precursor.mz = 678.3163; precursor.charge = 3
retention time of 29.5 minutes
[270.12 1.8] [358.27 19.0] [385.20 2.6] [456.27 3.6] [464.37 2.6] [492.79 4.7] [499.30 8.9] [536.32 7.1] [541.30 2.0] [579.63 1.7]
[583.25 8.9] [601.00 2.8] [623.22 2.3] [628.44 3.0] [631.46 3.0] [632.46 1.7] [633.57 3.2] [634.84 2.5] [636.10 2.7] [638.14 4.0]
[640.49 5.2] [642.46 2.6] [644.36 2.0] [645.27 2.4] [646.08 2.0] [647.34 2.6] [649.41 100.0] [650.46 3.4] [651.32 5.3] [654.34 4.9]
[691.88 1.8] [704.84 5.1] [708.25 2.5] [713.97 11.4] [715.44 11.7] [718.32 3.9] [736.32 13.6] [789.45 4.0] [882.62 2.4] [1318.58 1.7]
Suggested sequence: LRDAC(+47.98)EPESGPDPSTVRR
Probability correct: 0.90
Mods: trioxidation on C5; Formula: C80H133N27O33S; Theoretical neutral mass: 2031.9280 Da; Bond coverage: 10 of 17; Observed mass: 2031.927 Da; Residues the ladder does not order: L1-R2, P11-D12, P13-R18
Fragment ions:
270.12,b(2)+
358.27,y(6)++ or y(10)+++
385.20,b(3)+
456.27,b(4)+
464.37,y(8)++
492.79,y(9)++
536.32,y(10)++
601.00,y(11)++
649.41,y(12)++
704.84,y(13)-H2O++
713.97,y(13)++
715.44,y(6)+
718.32,b(6)-H2O+
736.32,b(6)+
789.45,y(14)++
882.62,y(16)++
1318.58,b(12)+

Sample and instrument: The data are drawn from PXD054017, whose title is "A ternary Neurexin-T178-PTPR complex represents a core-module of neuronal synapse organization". Organisms in this study: Mus musculus and Rattus norvegicus. Conditions of this sample: material: brain membrane fraction; treatment: affinity purification with anti-NXPH1; method: Orbitrap Elite, CID top10. The enzyme used for digestion was trypsin. For these spectra the fragmentation method was CID. Expect fragment mass errors of up to 0.5 m/z.